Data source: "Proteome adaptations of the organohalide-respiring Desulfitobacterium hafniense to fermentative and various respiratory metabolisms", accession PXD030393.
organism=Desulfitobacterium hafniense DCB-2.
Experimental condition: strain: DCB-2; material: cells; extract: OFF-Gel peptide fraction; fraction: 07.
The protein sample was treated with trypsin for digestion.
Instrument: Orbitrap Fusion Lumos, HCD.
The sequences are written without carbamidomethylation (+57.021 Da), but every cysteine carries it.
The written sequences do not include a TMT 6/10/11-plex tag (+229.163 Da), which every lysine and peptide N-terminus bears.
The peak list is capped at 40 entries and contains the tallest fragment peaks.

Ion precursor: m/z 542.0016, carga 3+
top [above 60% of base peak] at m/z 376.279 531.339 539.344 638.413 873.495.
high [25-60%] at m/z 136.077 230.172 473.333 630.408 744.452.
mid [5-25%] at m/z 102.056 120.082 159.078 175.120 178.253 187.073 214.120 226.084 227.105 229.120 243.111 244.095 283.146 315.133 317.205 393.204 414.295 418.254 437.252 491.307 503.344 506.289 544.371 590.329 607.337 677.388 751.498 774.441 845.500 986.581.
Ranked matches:
  STLVNEIVYK (secure)
Modifications: only the fixed ones
Elemental formula: C69[13C]8H128N14[15N]2O21
Calculated mass: 1622.9649 Da
Mass error: +11.1 ppm
Intensity explained: 74%
Cleavages seen: 9 of 9
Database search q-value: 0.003
Protein: UvrABC system protein A (uvrA, B8FYX7)
Location: 646-655
Organism: Desulfitobacterium hafniense
Observed mass: 1622.983 Da
Residues whose order the peaks leave open: none
Fragment matches: 102.056 imm(E), 136.077 imm(Y), 214.120 internal VN, 226.084 internal NE-18, 230.172 tag ion, 244.095 internal NE, 317.205 b1, 376.279 y1, 418.254 b2, 503.344 a3, 531.339 b3, 539.344 y2, 630.408 b4, 638.413 y3, 744.452 b5, 751.498 y4, 845.500 a6, 873.495 b6, 986.581 b7